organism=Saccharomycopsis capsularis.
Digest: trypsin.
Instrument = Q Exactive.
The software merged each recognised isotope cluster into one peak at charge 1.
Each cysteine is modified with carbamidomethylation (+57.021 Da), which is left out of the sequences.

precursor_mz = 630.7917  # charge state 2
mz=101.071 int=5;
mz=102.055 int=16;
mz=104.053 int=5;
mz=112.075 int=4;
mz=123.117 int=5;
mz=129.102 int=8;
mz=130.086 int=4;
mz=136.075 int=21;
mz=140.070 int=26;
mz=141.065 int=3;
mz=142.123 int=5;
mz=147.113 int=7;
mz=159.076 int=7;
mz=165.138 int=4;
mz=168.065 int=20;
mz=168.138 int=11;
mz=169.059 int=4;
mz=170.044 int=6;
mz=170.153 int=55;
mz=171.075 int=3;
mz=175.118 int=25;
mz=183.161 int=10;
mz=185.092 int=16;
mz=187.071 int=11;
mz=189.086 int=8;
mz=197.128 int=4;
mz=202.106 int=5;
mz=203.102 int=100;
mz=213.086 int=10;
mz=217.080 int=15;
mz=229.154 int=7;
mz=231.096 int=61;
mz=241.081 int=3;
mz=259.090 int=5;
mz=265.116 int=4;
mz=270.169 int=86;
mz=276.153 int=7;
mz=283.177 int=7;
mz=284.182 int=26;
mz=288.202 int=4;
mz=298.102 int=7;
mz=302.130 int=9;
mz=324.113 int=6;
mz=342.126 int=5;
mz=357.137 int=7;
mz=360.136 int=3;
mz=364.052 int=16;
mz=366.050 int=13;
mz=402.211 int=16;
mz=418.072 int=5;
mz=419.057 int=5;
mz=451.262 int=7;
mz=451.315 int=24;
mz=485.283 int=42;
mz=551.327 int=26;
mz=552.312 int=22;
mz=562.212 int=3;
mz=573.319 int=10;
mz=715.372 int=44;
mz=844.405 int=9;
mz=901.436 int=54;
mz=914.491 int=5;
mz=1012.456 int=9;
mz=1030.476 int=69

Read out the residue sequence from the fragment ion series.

The 2+ precursor ion, m/z 630.7917, has neutral mass 1259.569 Da.

With water plus a proton (19.018) as the starting point, the y ladder from the C-terminus reads:
y1 175.118: +156.100 = R
y2 288.202: +113.084 = L/I
y3 451.262: +163.060 = Y
y4 552.312: +101.050 = T
y5 715.372: +163.060 = Y
y6 844.405: +129.033 = E
y7 901.436: +57.031 = G
y8 1030.476: +129.040 = E
Last y ion to whole peptide (MH+): 230.10 = a gap consistent with E + T, or M + V

The b series is read from the N-terminus and starts from a proton (1.007):
b2 231.096: +230.089 = a gap consistent with E + T
b3 360.136: +129.040 = E

These steps get as far as (230.089 Da)EGEYTYLR, leaving the gaps open. I and L are not distinguished.

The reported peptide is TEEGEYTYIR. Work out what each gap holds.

The gap of 230.089 is TE, calculated 230.090.
The peptide's calculated mass is 1259.567 Da.

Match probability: 99%
Labelled peaks: 175.118 -> y1, 288.202 -> y2, 451.262 -> y3, 552.312 -> y4, 715.372 -> y5, 844.405 -> y6, 901.436 -> y7, 1030.476 -> y8, 231.096 -> b2, 360.136 -> b3, 1012.456 -> y8-H2O, 213.086 -> b2-H2O, 342.126 -> b3-H2O, 203.102 -> a2, 159.076 -> internal EG-CO, 169.059 -> internal EG-H2O, 187.071 -> internal EG, 241.081 -> internal EE-H2O, 259.090 -> internal EE, 265.116 -> internal YT, 102.055 -> immonium E, 136.075 -> immonium Y